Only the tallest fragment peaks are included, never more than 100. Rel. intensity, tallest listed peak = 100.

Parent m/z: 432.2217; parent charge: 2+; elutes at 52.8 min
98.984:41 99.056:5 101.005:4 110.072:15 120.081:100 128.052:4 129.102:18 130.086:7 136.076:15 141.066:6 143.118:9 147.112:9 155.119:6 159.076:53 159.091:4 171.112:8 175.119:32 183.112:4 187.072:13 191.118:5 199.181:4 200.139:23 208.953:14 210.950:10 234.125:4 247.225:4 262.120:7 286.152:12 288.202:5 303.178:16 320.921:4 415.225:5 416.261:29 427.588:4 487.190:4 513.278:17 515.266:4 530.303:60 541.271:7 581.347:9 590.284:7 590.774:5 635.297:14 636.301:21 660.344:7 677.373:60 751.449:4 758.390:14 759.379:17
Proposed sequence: DAFNIQR (prob. 99%)
PTMs: none
Calculated monoisotopic mass: 862.4297 Da
Error: -1.0 ppm
Explained intensity: 55%
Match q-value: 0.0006
Protein's organism: Mus musculus
Measured neutral mass: 862.429 Da
Order not fixed by the main ion series: D1-A2
Assignments:
120.081 Imm-F
530.303 y4
677.373 y5
159.076 a2
175.119 y1
416.261 y3
513.278 y4-NH3
303.178 y2
187.072 b2
286.152 y2-NH3
262.120 int. FN
660.344 y5-NH3
234.125 int. FN-CO

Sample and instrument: Species: Mus musculus. Protein digestion was performed with trypsin. Tandem mass spectra were obtained on Orbitrap Exploris 480 by means of HCD fragmentation.